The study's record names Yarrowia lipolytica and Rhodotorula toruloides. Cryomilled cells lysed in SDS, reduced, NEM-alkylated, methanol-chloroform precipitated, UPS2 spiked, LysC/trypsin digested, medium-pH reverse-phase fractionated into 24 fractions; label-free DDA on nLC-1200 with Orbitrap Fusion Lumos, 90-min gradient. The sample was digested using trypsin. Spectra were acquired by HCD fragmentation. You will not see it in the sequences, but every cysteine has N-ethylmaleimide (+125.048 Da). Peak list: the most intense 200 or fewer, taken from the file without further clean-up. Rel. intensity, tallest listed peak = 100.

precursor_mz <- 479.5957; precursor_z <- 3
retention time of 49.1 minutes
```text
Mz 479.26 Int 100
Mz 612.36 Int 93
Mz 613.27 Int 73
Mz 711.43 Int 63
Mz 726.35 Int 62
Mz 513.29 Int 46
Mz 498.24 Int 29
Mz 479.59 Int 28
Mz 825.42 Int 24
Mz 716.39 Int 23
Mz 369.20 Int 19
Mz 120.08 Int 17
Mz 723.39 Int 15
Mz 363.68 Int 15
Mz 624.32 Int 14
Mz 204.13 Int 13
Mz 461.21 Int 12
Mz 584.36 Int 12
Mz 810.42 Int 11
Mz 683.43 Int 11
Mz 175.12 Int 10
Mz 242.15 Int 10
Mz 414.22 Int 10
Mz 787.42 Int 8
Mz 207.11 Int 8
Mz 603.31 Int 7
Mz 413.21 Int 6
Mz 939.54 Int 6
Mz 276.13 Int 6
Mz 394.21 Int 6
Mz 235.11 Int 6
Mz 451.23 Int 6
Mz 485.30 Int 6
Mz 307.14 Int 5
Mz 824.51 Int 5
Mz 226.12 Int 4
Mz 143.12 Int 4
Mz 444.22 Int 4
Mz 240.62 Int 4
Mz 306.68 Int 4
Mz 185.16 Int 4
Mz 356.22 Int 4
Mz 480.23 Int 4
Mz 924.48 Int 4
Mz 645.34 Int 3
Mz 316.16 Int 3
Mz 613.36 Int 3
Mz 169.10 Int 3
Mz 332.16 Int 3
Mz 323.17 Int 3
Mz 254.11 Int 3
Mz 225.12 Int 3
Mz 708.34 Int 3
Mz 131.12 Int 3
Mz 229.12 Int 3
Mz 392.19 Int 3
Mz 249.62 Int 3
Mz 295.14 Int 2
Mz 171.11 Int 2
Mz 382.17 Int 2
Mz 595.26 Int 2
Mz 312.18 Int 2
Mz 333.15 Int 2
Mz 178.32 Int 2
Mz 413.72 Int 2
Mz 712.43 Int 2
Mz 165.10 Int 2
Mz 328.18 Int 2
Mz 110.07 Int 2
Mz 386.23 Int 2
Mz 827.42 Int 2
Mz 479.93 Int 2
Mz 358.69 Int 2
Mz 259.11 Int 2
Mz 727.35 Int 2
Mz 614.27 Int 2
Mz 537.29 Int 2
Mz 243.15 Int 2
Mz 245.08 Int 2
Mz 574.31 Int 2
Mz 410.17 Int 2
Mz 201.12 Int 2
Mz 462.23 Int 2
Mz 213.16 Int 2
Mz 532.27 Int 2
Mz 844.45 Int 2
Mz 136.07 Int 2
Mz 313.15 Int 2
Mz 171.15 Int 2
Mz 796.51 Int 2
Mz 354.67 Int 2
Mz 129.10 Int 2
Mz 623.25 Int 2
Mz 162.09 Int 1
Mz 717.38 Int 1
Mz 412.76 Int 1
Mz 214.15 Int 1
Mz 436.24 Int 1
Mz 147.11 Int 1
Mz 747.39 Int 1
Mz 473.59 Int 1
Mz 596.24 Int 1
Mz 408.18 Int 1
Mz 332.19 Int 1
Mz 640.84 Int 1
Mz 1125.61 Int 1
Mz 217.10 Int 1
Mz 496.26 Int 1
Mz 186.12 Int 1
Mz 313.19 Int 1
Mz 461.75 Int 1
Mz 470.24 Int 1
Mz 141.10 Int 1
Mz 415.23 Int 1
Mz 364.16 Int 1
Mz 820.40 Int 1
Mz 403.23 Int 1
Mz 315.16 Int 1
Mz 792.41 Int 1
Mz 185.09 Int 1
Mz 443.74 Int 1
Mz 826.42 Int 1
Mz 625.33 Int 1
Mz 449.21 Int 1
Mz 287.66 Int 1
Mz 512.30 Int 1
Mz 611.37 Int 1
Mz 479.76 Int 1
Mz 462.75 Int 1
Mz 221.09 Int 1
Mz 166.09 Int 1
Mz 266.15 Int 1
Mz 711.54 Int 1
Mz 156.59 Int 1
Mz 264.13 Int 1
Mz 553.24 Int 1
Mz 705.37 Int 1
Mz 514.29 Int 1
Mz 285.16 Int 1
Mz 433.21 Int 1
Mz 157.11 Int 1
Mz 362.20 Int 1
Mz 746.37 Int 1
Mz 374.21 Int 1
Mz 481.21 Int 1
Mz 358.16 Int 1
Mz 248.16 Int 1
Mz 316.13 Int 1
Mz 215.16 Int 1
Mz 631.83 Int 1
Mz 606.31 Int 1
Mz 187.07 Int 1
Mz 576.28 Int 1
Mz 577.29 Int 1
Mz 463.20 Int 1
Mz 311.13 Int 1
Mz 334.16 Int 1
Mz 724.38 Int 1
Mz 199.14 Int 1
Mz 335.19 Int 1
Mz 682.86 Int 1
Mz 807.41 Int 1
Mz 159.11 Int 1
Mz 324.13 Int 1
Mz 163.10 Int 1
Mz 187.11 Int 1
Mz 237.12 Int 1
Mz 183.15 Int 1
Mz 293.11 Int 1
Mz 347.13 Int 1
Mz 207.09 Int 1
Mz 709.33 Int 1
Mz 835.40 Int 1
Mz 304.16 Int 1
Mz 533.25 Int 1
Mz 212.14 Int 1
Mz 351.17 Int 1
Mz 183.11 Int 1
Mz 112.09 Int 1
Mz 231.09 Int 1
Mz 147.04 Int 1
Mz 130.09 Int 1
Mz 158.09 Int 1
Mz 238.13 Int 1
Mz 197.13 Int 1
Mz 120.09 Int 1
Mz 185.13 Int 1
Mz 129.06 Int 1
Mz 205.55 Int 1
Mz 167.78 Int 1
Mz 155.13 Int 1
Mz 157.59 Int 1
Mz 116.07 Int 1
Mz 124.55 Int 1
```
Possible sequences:
1) RWAVVVLDEGHR 99%
Theoretical neutral mass: 1435.7684 Da | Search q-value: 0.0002 | Stretches of unproven order: W2-A3
Ions assigned: 175.12 is y1, 312.18 is y2, 156.59 is y2 2+, 369.20 is y3, 498.24 is y4, 249.62 is y4 2+, 613.27 is y5, 307.14 is y5 2+, 726.35 is y6, 363.68 is y6 2+, 825.42 is y7, 413.21 is y7 2+, 924.48 is y8, 640.84 is y11 2+, 414.22 is b3, 513.29 is b4, 612.36 is b5, 306.68 is b5 2+, 711.43 is b6, 356.22 is b6 2+, 824.51 is b7, 412.76 is b7 2+, 939.54 is b8, 1125.61 is b10, 631.83 is b11 2+, 157.11 is y1-H2O, 158.09 is y1-NH3, 480.23 is y4-H2O, 481.21 is y4-NH3, 240.62 is y4-H2O 2+, 595.26 is y5-H2O, 596.24 is y5-NH3, 708.34 is y6-H2O, 354.67 is y6-H2O 2+, 807.41 is y7-H2O, 496.26 is b4-NH3, 386.23 is a3, 485.30 is a4, 584.36 is a5, 683.43 is a6, 796.51 is a7, 473.59 is precursor-H2O 3+, 479.59 is precursor 3+, 143.12 is internal AV-CO, 171.11 is internal AV, 171.15 is internal VV-CO, 185.16 is internal VL-CO, 187.07 is internal EG, 199.14 is internal VV, 201.12 is internal LD-CO, 213.16 is internal VL, 229.12 is internal LD, 245.08 is internal DE, 324.13 is internal EGH, 328.18 is internal VLD, 358.16 is internal LDE, 110.07 is imm(H), 112.09 is imm(R-NH3), 415.23 is b3 M+1, 479.93 is precursor 3+ M+1, 514.29 is b4 M+1, 614.27 is y5 M+1, 712.43 is b6 M+1, 727.35 is y6 M+1, 826.42 is y7 M+1